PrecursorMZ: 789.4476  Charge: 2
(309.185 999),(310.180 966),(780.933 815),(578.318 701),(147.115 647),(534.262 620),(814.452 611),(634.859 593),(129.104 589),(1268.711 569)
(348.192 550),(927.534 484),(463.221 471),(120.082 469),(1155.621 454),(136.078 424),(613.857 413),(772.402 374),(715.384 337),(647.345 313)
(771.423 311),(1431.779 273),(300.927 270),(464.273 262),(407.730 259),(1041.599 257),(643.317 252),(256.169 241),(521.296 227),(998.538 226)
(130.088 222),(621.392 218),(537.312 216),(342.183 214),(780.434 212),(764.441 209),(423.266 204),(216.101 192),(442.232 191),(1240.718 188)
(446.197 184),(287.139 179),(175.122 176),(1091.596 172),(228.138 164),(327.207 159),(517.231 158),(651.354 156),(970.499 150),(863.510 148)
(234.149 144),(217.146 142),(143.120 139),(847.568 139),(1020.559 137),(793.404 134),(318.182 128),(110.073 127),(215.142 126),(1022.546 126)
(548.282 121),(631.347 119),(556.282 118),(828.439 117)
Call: RDVSASVVLNNLYK
Reliability: near certain
Modifications: none
Calculated monoisotopic mass: 1576.8573 Da
Matched intensity: 53%
Bonds covered: 7 of 13
Precursor neutral mass: 1576.881 Da
Order taken from the database: R1-V7
Peak annotations:
(309.185 999) "unassigned",(310.180 966) "y2",(780.933 815) "prec-NH3++",(578.318 701) "b11++",(147.115 647) "y1",(534.262 620) "unassigned",(814.452 611) "b8",(634.859 593) "b12++",(129.104 589) "y1-H2O",(1268.711 569) "b12"
(348.192 550) "unassigned",(927.534 484) "b9",(463.221 471) "unassigned",(120.082 469) "unassigned",(1155.621 454) "b11",(136.078 424) "imm Y",(613.857 413) "unassigned",(772.402 374) "unassigned",(715.384 337) "b7",(647.345 313) "unassigned"
(771.423 311) "unassigned",(1431.779 273) "b13",(300.927 270) "unassigned",(464.273 262) "b9++",(407.730 259) "b8++",(1041.599 257) "unassigned",(643.317 252) "unassigned",(256.169 241) "unassigned",(521.296 227) "b10++",(998.538 226) "unassigned"
(130.088 222) "y1-NH3",(621.392 218) "unassigned",(537.312 216) "y4",(342.183 214) "LNN internal",(780.434 212) "prec-H2O++",(764.441 209) "y6",(423.266 204) "y3",(216.101 192) "unassigned",(442.232 191) "unassigned",(1240.718 188) "a12"
(446.197 184) "unassigned",(287.139 179) "unassigned",(175.122 176) "unassigned",(1091.596 172) "unassigned",(228.138 164) "LN internal",(327.207 159) "VLN internal",(517.231 158) "unassigned",(651.354 156) "y5",(970.499 150) "unassigned",(863.510 148) "y7"
(234.149 144) "unassigned",(217.146 142) "unassigned",(143.120 139) "unassigned",(847.568 139) "unassigned",(1020.559 137) "unassigned",(793.404 134) "unassigned",(318.182 128) "unassigned",(110.073 127) "unassigned",(215.142 126) "unassigned",(1022.546 126) "unassigned"
(548.282 121) "unassigned",(631.347 119) "unassigned",(556.282 118) "unassigned",(828.439 117) "unassigned"

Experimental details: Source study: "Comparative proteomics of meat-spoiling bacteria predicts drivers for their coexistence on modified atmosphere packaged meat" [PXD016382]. Experimental condition: material: bacterial cells; medium: meat simulation medium; time: exponential growth phase. The peptides come from proteins digested with trypsin. Instrument: Q Exactive HF-X (fragmentation by HCD).